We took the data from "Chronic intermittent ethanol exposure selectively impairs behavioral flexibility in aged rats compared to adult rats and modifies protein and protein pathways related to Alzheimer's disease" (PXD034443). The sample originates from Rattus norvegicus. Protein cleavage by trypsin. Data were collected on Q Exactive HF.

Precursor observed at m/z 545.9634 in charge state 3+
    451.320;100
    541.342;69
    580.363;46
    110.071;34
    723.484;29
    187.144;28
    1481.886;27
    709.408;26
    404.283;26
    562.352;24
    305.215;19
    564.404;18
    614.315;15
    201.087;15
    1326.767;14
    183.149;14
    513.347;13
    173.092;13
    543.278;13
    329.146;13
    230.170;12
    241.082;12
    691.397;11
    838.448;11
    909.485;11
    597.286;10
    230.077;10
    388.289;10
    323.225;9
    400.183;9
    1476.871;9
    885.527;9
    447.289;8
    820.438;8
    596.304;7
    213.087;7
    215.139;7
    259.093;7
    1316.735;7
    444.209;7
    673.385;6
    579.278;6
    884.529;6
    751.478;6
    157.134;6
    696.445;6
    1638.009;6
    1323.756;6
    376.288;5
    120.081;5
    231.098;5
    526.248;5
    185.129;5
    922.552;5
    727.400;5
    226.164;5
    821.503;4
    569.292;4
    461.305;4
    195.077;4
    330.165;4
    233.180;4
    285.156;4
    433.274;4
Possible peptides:
- TLDNVAIAEEEK[+304.2071]: 0.99
Modifications: a TMTpro tag on K12; Theoretical neutral mass: 1634.8688 Da; Explained intensity: 45%; Bonds covered: 10 of 11; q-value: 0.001; Protein: (E3-independent) E2 ubiquitin-conjugating enzyme (Ube2o, A0A8I6A0W6); Location: 867-878; Species: Rattus norvegicus; Measured neutral mass: 1634.868 Da; Residues whose order the peaks leave open: T1-L2
Peaks accounted for: 451.320 is y1, 580.363 is y2, 187.144 is a2, 709.408 is y3, 562.352 is y2-H2O, 305.215 is cleaved tag, 614.315 is b6, 543.278 is b5, 329.146 is DNV internal, 691.397 is y3-H2O, 838.448 is y4, 909.485 is y5, 597.286 is b6-NH3, 400.183 is DNVA internal, 820.438 is y4-H2O, 596.304 is b6-H2O, 215.139 is b2, 444.209 is b4, 526.248 is b5-NH3, 727.400 is b7, 226.164 is y1++, 330.165 is b3, 285.156 is NVA internal